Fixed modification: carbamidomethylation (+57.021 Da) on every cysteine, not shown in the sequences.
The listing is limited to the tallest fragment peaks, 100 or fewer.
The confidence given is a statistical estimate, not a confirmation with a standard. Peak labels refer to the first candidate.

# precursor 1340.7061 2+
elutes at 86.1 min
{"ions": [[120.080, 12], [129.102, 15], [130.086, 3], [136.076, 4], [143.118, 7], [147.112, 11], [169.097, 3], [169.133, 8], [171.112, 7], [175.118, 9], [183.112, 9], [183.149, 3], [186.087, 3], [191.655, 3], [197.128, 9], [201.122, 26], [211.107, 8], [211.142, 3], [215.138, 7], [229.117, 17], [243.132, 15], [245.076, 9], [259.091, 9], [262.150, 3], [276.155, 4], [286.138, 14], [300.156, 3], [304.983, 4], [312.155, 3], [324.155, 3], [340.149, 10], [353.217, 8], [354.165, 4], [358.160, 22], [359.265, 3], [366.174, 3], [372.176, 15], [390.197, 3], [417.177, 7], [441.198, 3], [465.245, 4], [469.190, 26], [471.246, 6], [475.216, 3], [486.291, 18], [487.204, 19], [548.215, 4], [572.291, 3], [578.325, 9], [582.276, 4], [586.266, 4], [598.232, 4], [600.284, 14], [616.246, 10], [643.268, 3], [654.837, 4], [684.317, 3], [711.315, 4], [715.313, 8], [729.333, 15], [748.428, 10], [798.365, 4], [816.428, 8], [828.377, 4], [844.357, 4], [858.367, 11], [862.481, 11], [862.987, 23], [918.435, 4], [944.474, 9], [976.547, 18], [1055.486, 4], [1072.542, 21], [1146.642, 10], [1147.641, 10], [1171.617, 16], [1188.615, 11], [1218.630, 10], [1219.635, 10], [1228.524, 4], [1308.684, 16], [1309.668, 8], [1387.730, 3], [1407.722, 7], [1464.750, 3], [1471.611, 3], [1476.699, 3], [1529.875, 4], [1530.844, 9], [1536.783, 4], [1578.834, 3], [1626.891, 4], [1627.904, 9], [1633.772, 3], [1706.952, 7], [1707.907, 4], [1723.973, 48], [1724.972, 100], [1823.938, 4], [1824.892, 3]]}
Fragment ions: 147.11 [y1 +K], 359.27 [y3 +VL], 976.55 [y9], 1146.64 [y11 +GI], 1529.88 [y15], 1626.89 [y16 +P], 1723.97 [y17 +P], 862.48 [y17(2+)], 1219.64 [y23(2+)], 243.13 [b2 +EL], 372.18 [b3 +E], 487.20 [b4 +D], 600.28 [b5 +L], 729.33 [b6 +E], 858.37 [b7 +E], 129.10 [y1-H2O], 130.09 [y1-NH3], 1706.95 [y17-NH3], 354.17 [b3-H2O], 469.19 [b4-H2O], 582.28 [b5-H2O], 711.32 [b6-H2O], 215.14 [a2], 572.29 [a5], 340.15 [internal LED-H2O], 358.16 [internal LED], 366.17 [internal PPGN], 465.25 [internal PPGNV], 471.25 [internal LEDL], 578.33 [internal PPGNVL], 120.08 [immonium F], 1147.64 [y11 iso1], 1724.97 [y17 iso1]
Likeliest peptide: ELEDLEEVPPGNVLGIGGLQDFVLK (99%)
PTMs: none | Chemical formula: C121H194N28O40 | Matched intensity: 49% | Cleavages seen: 13 of 24 | Protein match: Elongation factor-like GTPase 1 (Efl1, Q8C0D5) | Residues: 570-594 | Organism: Mus musculus | Stretches of unproven order: E1-L2, G11-L14, G15-I16, G17-F22, V23-L24

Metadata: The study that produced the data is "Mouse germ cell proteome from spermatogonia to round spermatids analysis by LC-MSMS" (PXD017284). The sample is from Mus musculus. Lysis in urea/thiourea/SDS buffer, DTT reduction, IAM alkylation, trypsin digestion; high-pH reversed-phase fractionation into five fractions; Ultimate 3000 nanoLC with Q Exactive HF data-dependent MS/MS. Sample conditions: material: male germ cells; fraction: fraction 2. Proteins were proteolysed with trypsin. These are HCD spectra acquired on Q Exactive HF.